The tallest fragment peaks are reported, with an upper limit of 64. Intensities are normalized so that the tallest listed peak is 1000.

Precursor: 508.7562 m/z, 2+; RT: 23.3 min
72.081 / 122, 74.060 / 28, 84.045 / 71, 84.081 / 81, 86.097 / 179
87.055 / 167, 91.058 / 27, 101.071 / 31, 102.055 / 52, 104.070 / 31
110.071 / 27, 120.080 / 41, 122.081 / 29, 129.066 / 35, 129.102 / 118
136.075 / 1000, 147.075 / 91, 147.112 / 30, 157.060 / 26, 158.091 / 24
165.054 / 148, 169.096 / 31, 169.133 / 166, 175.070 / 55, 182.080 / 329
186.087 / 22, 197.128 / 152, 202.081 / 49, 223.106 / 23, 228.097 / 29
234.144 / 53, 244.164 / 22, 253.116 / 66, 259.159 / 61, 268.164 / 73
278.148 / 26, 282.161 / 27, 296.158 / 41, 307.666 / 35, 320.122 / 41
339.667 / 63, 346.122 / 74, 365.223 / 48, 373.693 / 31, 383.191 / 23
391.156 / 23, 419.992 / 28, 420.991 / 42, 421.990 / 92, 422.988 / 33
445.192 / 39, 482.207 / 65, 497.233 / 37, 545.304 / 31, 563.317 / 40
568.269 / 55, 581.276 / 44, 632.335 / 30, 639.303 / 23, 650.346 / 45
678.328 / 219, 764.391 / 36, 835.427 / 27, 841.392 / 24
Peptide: PVAPPTSNAY
Match confidence: 0.99
Other candidates: none
PTMs: none | Theoretical neutral mass: 1015.4975 Da | Precursor error: +0.4 ppm | Bond coverage: 6 of 9 | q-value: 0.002 | From protein: Protein transport protein Sec31A (SEC31A, O94979) | Measured neutral mass: 1015.498 Da | Stretches of unproven order: P1-V2, P4-T6
Peak assignments: 72.081 is imm V, 74.060 is imm T, 87.055 is imm N, 136.075 is imm Y, 158.091 is int. NA-CO, 169.096 is int. AP, 169.133 is a2, 182.080 is y1, 186.087 is int. NA, 197.128 is b2, 202.081 is int. SN, 253.116 is y2, 268.164 is b3, 278.148 is int. PPT-H2O, 296.158 is int. PPT, 365.223 is int. VAPP, 383.191 is int. PPTS, 497.233 is int. PPTSN, 545.304 is b6-H2O, 563.317 is b6, 568.269 is int. PPTSNA, 632.335 is b7-H2O, 650.346 is b7, 764.391 is b8, 835.427 is b9

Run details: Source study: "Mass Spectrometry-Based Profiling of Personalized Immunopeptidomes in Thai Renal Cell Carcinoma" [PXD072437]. Organism(s): Homo sapiens. Experimental condition: material: kidney tumour tissue; clinical group: renal cell carcinoma; extract: HLA class I immunopeptides (W6/32 immunoprecipitation); fraction: 11. There was no protease digestion in this experiment. Instrument: Q Exactive HF.